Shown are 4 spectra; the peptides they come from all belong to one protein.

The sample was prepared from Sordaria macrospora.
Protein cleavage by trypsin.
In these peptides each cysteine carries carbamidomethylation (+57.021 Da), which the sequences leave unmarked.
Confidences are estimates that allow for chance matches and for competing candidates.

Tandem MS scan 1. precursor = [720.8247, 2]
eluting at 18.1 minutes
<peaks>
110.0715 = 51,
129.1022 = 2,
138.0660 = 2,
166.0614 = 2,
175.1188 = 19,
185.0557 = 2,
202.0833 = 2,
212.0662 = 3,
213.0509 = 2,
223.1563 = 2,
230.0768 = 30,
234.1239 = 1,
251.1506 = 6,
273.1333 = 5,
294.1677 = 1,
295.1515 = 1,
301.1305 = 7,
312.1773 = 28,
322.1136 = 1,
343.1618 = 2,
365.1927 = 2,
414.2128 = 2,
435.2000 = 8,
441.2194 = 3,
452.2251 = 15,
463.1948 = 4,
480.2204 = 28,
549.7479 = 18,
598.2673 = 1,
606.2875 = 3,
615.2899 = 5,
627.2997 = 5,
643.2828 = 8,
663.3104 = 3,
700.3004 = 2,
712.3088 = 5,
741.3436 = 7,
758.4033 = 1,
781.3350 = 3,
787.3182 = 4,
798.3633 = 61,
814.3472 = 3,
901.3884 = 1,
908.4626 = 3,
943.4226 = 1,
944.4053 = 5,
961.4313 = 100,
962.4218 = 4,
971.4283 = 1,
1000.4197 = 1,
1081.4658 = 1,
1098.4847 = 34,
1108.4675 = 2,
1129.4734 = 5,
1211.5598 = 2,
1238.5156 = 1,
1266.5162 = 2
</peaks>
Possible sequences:
1) DNLHYGNWEHR (high, 99%)
Matched peaks:
mz,ion
175.12,y1
312.18,y2
441.22,y3
627.30,y4
741.34,y5
798.36,y6
961.43,y7
1098.48,y8
549.75,y8(2+)
1211.56,y9
606.29,y9(2+)
663.31,y10(2+)
230.08,b2
343.16,b3
480.22,b4
643.28,b5
700.30,b6
814.35,b7
1000.42,b8
1129.47,b9
1266.52,b10
294.17,y2-H2O
295.15,y2-NH3
781.34,y6-NH3
943.42,y7-H2O
944.41,y7-NH3
1081.47,y8-NH3
212.07,b2-H2O
213.05,b2-NH3
463.19,b4-NH3
202.08,a2
452.23,a4
615.29,a5
712.31,parent-NH3(2+)
223.16,int LH-CO
251.15,int LH
273.13,int HY-CO
301.13,int HY
365.19,int NLH
414.21,int LHY
110.07,imm. H

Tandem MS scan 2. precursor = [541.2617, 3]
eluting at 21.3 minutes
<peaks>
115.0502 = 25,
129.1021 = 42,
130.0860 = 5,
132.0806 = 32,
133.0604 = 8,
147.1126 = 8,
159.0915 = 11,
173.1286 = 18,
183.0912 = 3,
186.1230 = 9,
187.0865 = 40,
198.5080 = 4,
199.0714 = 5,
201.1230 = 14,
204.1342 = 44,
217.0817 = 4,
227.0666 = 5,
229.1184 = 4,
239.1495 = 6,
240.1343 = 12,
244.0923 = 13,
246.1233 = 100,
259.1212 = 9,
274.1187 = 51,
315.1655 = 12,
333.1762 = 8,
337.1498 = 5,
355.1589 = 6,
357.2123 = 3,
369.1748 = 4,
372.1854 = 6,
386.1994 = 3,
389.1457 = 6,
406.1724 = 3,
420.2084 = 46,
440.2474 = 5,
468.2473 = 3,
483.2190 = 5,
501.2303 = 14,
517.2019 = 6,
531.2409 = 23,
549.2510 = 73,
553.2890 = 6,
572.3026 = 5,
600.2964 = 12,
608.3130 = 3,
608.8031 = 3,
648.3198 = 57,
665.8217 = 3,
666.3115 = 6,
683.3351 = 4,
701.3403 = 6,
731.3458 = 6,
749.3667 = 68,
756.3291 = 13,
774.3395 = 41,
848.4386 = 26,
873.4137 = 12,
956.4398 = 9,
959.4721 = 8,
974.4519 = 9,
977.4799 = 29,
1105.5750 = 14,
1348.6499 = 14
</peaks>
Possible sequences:
1) SWDQKEVTVESEGK (high, 99%)
Matched peaks:
mz,ion
147.11,y1
204.13,y2
333.18,y3
420.21,y4
549.25,y5
648.32,y6
749.37,y7
848.44,y8
977.48,y9
1105.58,y10
553.29,y10(2+)
1348.65,y12
274.12,b2
389.15,b3
517.20,b4
774.34,b6
873.41,b7
974.45,b8
129.10,y1-H2O
130.09,y1-NH3
186.12,y2-H2O
315.17,y3-H2O
531.24,y5-H2O
959.47,y9-H2O
608.31,y11-H2O(2+)
608.80,y11-NH3(2+)
665.82,y12-H2O(2+)
756.33,b6-H2O
956.44,b8-H2O
246.12,a2
173.13,int VT-CO
199.07,int ES-H2O
201.12,int VT
217.08,int ES
229.12,int EV
244.09,int DQ
357.21,int KEV
372.19,int DQK
501.23,int DQKE
159.09,imm. W

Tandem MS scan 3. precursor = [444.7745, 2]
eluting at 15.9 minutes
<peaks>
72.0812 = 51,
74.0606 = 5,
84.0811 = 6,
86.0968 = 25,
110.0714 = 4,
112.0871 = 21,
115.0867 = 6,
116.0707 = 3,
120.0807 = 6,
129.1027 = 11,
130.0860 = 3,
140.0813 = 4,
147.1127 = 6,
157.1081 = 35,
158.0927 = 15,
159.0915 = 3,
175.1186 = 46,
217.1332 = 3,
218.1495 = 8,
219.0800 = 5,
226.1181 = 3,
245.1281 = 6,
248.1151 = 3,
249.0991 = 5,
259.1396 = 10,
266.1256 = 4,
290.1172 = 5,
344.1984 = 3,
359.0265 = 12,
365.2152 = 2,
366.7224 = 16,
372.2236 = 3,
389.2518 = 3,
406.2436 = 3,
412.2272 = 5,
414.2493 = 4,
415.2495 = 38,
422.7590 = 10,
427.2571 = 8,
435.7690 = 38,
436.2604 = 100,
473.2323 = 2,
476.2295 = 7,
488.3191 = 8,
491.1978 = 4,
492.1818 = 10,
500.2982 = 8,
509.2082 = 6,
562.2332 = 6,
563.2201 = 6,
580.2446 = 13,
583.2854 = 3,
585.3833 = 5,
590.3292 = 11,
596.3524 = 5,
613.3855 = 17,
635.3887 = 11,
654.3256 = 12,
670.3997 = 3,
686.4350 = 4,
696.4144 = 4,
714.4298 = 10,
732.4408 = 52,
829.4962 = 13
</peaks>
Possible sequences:
1) RPFVLTR (high, 99%)
Matched peaks:
mz,ion
175.12,y1
389.25,y3
488.32,y4
635.39,y5
732.44,y6
366.72,y6(2+)
500.30,b4
613.39,b5
714.43,b6
157.11,y1-H2O
158.09,y1-NH3
259.14,y2-NH3
372.22,y3-NH3
596.35,b5-NH3
696.41,b6-H2O
585.38,a5
686.44,a6
435.77,parent-H2O(2+)
436.26,parent-NH3(2+)
217.13,int PF-CO
245.13,int PF
344.20,int PFV
72.08,imm. V
74.06,imm. T
86.10,imm. L/I
112.09,imm. R-NH3
120.08,imm. F

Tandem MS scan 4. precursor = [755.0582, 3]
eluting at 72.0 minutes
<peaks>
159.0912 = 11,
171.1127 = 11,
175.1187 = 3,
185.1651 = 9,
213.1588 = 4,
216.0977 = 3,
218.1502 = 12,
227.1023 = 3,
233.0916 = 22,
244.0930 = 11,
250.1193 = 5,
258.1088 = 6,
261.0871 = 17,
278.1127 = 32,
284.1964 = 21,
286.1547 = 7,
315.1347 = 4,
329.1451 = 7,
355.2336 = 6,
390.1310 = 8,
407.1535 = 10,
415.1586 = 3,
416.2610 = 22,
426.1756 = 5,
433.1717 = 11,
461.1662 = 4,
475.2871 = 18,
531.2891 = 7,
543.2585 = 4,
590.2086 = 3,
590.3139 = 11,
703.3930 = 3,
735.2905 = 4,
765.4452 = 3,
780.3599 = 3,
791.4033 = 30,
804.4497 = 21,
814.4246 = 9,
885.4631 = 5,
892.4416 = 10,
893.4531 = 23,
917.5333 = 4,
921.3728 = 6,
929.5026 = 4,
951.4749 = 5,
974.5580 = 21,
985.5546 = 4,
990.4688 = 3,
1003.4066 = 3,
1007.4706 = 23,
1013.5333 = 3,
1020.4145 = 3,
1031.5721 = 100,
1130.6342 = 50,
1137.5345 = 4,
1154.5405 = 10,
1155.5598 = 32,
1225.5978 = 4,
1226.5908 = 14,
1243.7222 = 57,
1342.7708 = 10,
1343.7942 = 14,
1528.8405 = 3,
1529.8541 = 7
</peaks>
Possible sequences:
1) YNEAEQWVIVGGLTLDKEAK (high, 99%)
Matched peaks:
mz,ion
218.15,y2
475.29,y4
590.31,y5
703.39,y6
804.45,y7
917.53,y8
974.56,y9
1031.57,y10
1130.63,y11
1243.72,y12
1342.77,y13
278.11,b2
407.15,b3
735.29,b6
921.37,b7
261.09,b2-NH3
390.13,b3-NH3
461.17,b4-NH3
590.21,b5-NH3
1003.41,b8-NH3
250.12,a2
171.11,int GL
185.17,int VI-CO
213.16,int VI
216.10,int NE-CO
244.09,int NE
258.11,int EQ
286.15,int WV
329.15,int AEQ
543.26,int EQWV
159.09,imm. W

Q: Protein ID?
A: alpha-glucosidase (SMACR_04391, A0A8S8ZR79).

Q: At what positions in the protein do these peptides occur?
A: YNEAEQWVIVGGLTLDKEAK (137-156), DNLHYGNWEHR (592-602), RPFVLTR (630-636), SWDQKEVTVESEGK (946-959).

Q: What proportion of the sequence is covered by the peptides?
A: 52 of its 996 residues (5%).